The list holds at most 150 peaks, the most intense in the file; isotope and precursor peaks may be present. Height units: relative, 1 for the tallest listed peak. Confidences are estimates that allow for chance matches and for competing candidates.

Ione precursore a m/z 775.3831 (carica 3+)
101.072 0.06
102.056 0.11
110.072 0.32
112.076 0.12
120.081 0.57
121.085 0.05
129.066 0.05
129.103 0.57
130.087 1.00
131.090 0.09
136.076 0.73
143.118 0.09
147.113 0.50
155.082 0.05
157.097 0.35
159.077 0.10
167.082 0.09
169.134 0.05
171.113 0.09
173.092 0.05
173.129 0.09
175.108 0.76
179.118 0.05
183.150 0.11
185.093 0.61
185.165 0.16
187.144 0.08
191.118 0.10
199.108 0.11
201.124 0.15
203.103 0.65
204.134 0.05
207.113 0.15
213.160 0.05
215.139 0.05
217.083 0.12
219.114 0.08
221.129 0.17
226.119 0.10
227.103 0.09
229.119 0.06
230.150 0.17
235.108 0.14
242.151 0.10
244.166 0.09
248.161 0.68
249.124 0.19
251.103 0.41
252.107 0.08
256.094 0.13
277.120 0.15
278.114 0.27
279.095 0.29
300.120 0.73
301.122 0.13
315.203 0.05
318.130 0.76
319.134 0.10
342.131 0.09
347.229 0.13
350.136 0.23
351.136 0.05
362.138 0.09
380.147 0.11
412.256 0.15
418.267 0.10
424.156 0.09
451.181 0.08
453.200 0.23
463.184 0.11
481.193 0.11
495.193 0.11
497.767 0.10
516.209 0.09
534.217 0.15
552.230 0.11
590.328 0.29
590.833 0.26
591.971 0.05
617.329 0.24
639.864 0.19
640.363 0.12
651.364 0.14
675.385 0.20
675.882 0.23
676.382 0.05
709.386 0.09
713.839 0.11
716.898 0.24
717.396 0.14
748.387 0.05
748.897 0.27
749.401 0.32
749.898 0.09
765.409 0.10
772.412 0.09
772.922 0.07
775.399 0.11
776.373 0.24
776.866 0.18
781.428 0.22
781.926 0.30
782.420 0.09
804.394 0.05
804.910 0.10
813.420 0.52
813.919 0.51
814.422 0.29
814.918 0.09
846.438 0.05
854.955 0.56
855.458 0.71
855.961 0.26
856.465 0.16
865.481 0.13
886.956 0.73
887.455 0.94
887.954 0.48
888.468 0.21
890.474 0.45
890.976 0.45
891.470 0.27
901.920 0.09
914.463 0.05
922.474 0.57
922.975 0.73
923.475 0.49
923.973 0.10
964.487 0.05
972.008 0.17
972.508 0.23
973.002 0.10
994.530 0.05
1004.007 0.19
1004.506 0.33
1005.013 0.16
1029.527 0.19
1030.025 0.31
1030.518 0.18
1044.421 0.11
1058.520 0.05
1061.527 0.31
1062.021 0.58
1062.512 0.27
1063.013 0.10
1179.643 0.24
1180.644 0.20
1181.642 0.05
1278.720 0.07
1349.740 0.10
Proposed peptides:
#1 TTDYAFEM[Oxidation]AVSNIRYGAAVTK (99%)
Modifications: oxidation on M8; Formula: C102H158N26O34S; Calculated mass: 2323.1154 Da; Mass error: +5.2 ppm; Explained intensity: 78%; Backbone bonds with an ion: 15 of 20; Species: Homo sapiens
Peak identities:
  101.072 int(GA-CO)
  102.056 E immonium
  120.081 F immonium
  121.085 F immonium iso1
  129.066 int(GA)
  129.103 y1-H2O
  130.087 y1-NH3
  131.090 y1-NH3 iso1
  136.076 Y immonium
  143.118 int(AV-CO)
  147.113 y1
  171.113 int(AV)
  175.108 a2
  185.093 b2-H2O
  191.118 int(AF-CO)
  201.124 y4-NH3++
  203.103 b2
  207.113 int(YA-CO)
  217.083 int(TD)
  219.114 int(AF)
  230.150 y2-H2O
  235.108 int(YA)
  242.151 int(AAV)
  248.161 y2
  249.124 int(FE-CO)
  277.120 int(FE)
  300.120 b3-H2O
  301.122 b3-H2O iso1
  318.130 b3
  319.134 b3 iso1
  347.229 y3
  350.136 int(DYA)
  351.136 int(DYA) iso1
  362.138 int(TDY-H2O)
  380.147 int(TDY)
  418.267 y4
  424.156 int(FEM[Oxidation])
  451.181 int(TDYA)
  453.200 a4
  463.184 b4-H2O
  481.193 b4
  495.193 int(AFEM[Oxidation])
  534.217 b5-H2O
  552.230 b5
  590.328 y11++
  590.833 y11++ iso1
  639.864 y12++
  640.363 y12++ iso1
  675.385 y13++
  675.882 y13++ iso1
  676.382 y13++ iso2
  709.386 y7
  716.898 y14-CH4SO++
  717.396 y14-CH4SO++ iso1
  748.897 y14++
  749.401 y14++ iso1
  749.898 y14++ iso2
  804.910 y15-NH3++
  813.420 y15++
  813.919 y15++ iso1
  814.422 y15++ iso2
  814.918 y15++ iso3
  854.955 y16-CH4SO++
  855.458 y16-CH4SO++ iso1
  855.961 y16-CH4SO++ iso2
  856.465 y16-CH4SO++ iso3
  865.481 y8
  886.956 y16++
  887.455 y16++ iso1
  887.954 y16++ iso2
  890.474 y17-CH4SO++
  890.976 y17-CH4SO++ iso1
  891.470 y17-CH4SO++ iso2
  922.474 y17++
  922.975 y17++ iso1
  923.475 y17++ iso2
  923.973 y17++ iso3
  972.008 y18-CH4SO++
  972.508 y18-CH4SO++ iso1
  973.002 y18-CH4SO++ iso2
  1004.007 y18++
  1004.506 y18++ iso1
  1005.013 y18++ iso2
  1029.527 y19-CH4SO++
  1030.025 y19-CH4SO++ iso1
  1061.527 y19++
  1062.021 y19++ iso1
  1179.643 y11
  1180.644 y11 iso1
  1181.642 y11 iso2
  1278.720 y12
  1349.740 y13

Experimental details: The biological material was derived from Homo sapiens. Experimental condition: method: Q Exactive, LC-MS/MS. The digesting enzyme was trypsin. Fragmented by HCD.